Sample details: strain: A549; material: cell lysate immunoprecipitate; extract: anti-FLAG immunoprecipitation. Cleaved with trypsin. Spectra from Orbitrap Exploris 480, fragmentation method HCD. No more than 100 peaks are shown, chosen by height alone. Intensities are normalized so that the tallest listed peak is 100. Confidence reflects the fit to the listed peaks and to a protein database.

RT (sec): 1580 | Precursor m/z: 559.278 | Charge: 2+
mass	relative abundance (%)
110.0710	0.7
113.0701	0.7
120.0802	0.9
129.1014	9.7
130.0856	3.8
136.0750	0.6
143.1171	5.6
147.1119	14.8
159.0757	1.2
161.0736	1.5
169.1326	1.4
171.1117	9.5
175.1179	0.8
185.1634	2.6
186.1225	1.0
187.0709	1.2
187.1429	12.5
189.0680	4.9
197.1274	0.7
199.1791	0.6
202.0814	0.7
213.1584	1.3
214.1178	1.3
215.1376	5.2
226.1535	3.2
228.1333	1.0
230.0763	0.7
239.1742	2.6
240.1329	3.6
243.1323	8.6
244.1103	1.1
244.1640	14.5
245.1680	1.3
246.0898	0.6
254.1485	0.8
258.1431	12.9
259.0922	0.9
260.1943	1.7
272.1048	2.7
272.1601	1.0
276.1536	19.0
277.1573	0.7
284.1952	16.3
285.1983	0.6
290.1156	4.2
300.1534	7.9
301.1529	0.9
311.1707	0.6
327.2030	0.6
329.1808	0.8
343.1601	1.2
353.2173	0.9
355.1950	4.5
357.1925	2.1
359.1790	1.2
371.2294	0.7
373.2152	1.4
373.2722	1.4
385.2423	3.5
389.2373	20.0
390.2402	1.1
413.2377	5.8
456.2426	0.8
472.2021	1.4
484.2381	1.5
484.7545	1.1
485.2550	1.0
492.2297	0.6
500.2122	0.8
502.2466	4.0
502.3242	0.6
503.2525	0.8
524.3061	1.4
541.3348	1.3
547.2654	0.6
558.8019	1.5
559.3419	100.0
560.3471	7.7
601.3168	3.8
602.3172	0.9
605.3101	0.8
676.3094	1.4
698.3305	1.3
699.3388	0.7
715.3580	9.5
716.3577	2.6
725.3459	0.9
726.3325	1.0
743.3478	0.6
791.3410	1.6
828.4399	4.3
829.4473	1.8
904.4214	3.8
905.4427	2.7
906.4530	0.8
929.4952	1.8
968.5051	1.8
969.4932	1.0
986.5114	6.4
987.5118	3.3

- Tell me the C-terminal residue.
  Lysine, i.e. K.

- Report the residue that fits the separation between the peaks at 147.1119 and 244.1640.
  The separation is 97.0521, consistent with proline (P) at residue mass 97.0528.

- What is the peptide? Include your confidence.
  #1 MGTLNVEEPK | 0.99

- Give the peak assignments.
  129.10 is y1-H2O | 130.09 is y1-NH3 | 147.11 is y1 | 161.07 is a2 | 189.07 is b2 | 226.15 is y2-H2O | 244.16 is y2 | 245.17 is y2 iso1 | 254.15 is internal GTL-H2O | 272.10 is b3-H2O | 272.16 is internal GTL | 290.12 is b3 | 311.17 is internal TLN-H2O | 327.20 is internal LNV | 329.18 is internal TLN | 343.16 is internal NVE | 355.20 is y3-H2O | 456.24 is y8-H2O++ | 472.20 is internal NVEE | 484.24 is y4-H2O | 484.75 is y9-H2O++ | 485.26 is y9-H2O++ iso1 | 500.21 is b5-NH3 | 502.25 is y4 | 503.25 is y4 iso1 | 601.32 is y5 | 602.32 is y5 iso1 | 698.33 is y6-NH3 | 699.34 is y6-NH3 iso1 | 715.36 is y6 | 716.36 is y6 iso1 | 828.44 is y7 | 829.45 is y7 iso1 | 929.50 is y8 | 968.51 is y9-H2O | 969.49 is y9-NH3 | 986.51 is y9 | 987.51 is y9 iso1

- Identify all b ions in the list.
  b2 and b3.